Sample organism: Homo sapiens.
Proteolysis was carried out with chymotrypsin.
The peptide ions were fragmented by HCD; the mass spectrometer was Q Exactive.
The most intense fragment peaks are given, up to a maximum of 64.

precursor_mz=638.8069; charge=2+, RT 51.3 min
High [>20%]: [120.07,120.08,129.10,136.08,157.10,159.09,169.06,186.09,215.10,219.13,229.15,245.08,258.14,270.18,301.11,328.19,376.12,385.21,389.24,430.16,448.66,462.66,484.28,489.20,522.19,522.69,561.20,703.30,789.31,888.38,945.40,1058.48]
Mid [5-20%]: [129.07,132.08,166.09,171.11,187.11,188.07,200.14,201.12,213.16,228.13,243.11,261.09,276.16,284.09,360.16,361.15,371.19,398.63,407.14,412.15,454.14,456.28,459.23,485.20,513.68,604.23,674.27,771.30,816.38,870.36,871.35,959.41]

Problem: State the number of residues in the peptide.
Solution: 12 residues.

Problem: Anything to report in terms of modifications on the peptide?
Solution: No, nothing to report.

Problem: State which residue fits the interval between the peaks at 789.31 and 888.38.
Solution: Difference 99.07, in line with valine (V) (residue mass 99.07).

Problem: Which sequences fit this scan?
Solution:
1. GQDEMIDVIGVT 0.99

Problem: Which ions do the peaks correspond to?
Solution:
ion	m/z
y1	120.07
b2-NH3	169.06
b2	186.09
y2-H2O	201.12
y2	219.13
y3-H2O	258.14
internal VIG	270.18
y3	276.16
b3-NH3	284.09
b3	301.11
internal IDV	328.19
internal MID	360.16
internal DEM	376.12
internal DVIG	385.21
y4	389.24
b4-H2O	412.15
b4	430.16
internal MIDV	459.23
internal DEMI	489.20
b5	561.20
b6	674.27
b7-H2O	771.30
b7	789.31
b8-H2O	870.36
b8-NH3	871.35
b8	888.38
b10	1058.48

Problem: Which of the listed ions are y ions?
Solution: y1, y2, y3 and y4.

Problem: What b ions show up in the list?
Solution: b2, b3, b4, b5, b6, b7, b8 and b10.

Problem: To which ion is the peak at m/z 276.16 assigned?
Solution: m/z 276.16 corresponds to y3, i.e. the last 3 residues (GVT), charge 1+.

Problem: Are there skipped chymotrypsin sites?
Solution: Zero.